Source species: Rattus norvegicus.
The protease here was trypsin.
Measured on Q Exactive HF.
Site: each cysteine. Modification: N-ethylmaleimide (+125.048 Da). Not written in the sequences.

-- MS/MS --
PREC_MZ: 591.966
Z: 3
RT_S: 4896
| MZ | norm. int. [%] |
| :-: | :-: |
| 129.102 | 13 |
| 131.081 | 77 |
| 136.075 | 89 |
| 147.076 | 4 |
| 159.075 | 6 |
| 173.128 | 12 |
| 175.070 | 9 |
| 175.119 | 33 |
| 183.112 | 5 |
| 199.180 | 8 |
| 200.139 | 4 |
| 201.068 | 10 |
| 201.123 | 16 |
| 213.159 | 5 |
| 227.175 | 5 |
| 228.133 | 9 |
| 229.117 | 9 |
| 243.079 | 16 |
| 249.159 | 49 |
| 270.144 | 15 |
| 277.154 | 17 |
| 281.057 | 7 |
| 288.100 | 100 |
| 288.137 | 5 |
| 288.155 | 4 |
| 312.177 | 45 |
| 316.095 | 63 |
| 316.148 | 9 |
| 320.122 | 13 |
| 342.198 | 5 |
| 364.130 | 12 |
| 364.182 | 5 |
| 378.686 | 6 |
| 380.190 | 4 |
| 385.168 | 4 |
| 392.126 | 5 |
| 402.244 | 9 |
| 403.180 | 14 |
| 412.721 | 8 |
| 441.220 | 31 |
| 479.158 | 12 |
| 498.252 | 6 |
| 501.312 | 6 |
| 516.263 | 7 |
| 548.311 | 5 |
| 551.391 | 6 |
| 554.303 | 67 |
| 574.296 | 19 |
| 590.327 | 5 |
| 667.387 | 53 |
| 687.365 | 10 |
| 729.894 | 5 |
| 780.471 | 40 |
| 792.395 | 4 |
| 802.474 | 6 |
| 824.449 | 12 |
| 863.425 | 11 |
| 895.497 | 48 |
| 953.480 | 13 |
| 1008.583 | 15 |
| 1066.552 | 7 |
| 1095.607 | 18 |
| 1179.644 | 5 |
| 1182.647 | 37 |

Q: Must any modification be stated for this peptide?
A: Negative.

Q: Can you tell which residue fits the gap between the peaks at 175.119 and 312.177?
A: That is a gap of 137.058, so it matches histidine (H) (residue mass 137.059).

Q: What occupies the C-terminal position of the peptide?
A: Arginine (R).

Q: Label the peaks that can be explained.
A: 136.075 is Y immonium, 147.076 is SS-28 internal, 173.128 is LS-28 internal, 175.070 is SS internal, 175.119 is y1, 183.112 is LS-18 internal, 199.180 is LL-28 internal, 201.123 is LS internal, 227.175 is LL internal, 229.117 is LD internal, 249.159 is YL-28 internal, 270.144 is LSS-18 internal, 277.154 is YL internal, 288.100 is a2, 288.155 is LSS internal, 312.177 is y2, 316.095 is b2, 316.148 is SLD internal, 364.130 is CY-28 internal, 380.190 is LEH internal, 392.126 is CY internal, 403.180 is SSLD internal, 441.220 is y3, 479.158 is b3, 548.311 is y9^2, 554.303 is y4, 667.387 is y5, 729.894 is y12^2, 780.471 is y6, 895.497 is y7, 1008.583 is y8, 1095.607 is y9, 1182.647 is y10

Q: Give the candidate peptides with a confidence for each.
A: SCYLSSLDLLLEHR (confidence 99%)

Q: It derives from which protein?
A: ADP-ribose glycohydrolase MACROD1 (Macrod1, Q8K4G6), residues 178 to 191; it is shared, with other genes numbering 1.